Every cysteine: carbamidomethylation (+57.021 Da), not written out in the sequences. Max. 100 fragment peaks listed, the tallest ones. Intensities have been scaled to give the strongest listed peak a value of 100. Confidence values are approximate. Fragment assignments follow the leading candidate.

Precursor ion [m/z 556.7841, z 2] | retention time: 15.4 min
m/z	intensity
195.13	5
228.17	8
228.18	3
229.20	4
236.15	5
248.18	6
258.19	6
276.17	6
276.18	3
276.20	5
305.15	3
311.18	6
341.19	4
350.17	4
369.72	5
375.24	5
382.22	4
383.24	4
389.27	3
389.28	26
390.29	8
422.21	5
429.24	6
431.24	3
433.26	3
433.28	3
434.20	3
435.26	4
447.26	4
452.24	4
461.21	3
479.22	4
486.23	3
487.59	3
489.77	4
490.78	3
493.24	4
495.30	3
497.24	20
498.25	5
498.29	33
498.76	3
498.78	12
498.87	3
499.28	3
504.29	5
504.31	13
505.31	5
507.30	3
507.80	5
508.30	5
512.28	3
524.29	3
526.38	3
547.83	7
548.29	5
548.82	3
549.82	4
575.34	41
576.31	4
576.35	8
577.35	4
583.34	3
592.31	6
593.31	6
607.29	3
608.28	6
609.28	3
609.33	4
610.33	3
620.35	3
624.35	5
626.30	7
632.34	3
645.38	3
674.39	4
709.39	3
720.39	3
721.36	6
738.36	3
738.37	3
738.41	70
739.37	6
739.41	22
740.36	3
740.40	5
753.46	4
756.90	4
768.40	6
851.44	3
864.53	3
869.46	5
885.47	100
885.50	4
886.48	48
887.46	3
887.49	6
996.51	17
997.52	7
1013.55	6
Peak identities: y2 +EK at 276.17, y3 +L at 389.28, y4 +D at 504.31, y5 +A at 575.34, y6 +Y at 738.41, y7 +F at 885.47, y8 +Q at 1013.55, b2 +VQ at 228.17, b3 +F at 375.24, y2-H2O at 258.19, y6-H2O at 720.39, y6-NH3 at 721.36, y8-NH3 at 996.51, y8-H2O 2+ at 498.29, b5-NH3 at 592.31, y3 M+1 at 390.29, y4 M+1 at 505.31, y5 M+1 at 576.31, y6 M+1 at 739.37, y8-NH3 M+1 at 997.52
Top hit: VQFYADLEK (prob. 0.99)
PTMs: none | Theoretical neutral mass: 1111.5550 Da | Matched intensity: 48% | Bonds covered: 7 of 8 | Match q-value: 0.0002 | Precursor neutral mass: 1111.554 Da | Termini: one end was not made by the enzyme | Residues the ladder does not order: E8-K9

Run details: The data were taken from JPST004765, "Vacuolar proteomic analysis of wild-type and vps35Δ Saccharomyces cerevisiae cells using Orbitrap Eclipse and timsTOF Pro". organism=Saccharomyces cerevisiae. The sample: strain: BY4741; material: isolated vacuoles; genotype: wild type; time: stationary phase. The digestion used trypsin. Fragment tolerance: 0.5 m/z.